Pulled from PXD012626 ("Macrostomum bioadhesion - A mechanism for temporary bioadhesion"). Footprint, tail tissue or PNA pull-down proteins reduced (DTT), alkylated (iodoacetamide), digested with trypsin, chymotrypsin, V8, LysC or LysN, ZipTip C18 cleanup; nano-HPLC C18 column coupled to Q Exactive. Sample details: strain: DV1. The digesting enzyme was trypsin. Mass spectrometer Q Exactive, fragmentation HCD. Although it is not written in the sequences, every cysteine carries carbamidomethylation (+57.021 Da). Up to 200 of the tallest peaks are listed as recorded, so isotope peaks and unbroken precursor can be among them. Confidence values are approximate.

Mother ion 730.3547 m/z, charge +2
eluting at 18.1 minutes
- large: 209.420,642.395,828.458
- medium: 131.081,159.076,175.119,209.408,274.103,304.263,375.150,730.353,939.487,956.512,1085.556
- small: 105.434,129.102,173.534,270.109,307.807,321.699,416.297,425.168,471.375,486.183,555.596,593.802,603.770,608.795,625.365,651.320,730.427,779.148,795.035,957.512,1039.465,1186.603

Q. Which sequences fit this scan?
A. {"SADTEQGEPEKIR": 0.99}

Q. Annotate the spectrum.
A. 642.395 = y5 | 828.458 = y7 | 956.512 = y8 | 730.353 = precursor^2 | 274.103 = b3 | 175.119 = y1 | 159.076 = b2 | 131.081 = a2 | 1085.556 = y9 | 939.487 = y8-NH3 | 375.150 = b4 | 593.802 = y10^2 | 486.183 = b5-H2O | 625.365 = y5-NH3 | 651.320 = y11^2 | 416.297 = y3 | 1186.603 = y10 | 957.512 = y8 13C

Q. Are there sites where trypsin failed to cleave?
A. 1, on the C-terminal side of K11.

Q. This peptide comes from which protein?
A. Uncharacterized protein (BOX15_Mlig005152g1, A0A267GCW9), residues 76 to 88; number of other genes with the same peptide: 2.

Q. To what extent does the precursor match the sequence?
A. With a calculated m/z of 730.3548, the error comes to -0.1 ppm.